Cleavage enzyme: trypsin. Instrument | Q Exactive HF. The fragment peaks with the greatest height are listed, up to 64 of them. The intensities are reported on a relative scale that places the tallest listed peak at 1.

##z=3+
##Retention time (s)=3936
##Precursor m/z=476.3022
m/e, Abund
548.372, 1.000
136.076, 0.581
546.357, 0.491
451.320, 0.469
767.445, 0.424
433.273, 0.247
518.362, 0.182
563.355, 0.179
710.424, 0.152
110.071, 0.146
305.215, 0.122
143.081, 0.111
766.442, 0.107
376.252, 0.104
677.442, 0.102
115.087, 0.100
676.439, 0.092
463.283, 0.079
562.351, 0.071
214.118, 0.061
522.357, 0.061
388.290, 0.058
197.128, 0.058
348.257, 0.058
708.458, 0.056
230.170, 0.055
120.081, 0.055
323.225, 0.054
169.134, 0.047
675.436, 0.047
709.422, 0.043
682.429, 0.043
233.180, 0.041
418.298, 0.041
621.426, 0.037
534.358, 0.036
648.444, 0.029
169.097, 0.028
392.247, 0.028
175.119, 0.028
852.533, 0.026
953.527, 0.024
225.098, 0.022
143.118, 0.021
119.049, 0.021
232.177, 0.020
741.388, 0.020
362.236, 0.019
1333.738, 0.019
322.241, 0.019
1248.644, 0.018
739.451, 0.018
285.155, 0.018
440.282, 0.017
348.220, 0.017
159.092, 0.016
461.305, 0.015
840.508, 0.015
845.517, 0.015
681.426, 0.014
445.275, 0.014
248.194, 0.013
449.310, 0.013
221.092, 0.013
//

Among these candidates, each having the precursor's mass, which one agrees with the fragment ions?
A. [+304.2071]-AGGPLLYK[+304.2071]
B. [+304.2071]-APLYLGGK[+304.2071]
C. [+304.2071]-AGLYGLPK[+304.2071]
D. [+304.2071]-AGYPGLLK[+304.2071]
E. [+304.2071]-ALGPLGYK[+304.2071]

C, i.e. [+304.2071]-AGLYGLPK[+304.2071].

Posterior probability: 99%
Fragment ions: 451.320 -> y1, 548.372 -> y2, 376.252 -> b1, 433.273 -> b2, 546.357 -> b3, 709.422 -> b4, 766.442 -> b5, 348.257 -> a1, 518.362 -> a3, 681.426 -> a4, 221.092 -> internal-YG, 136.076 -> imm Y, 305.215 -> whole tag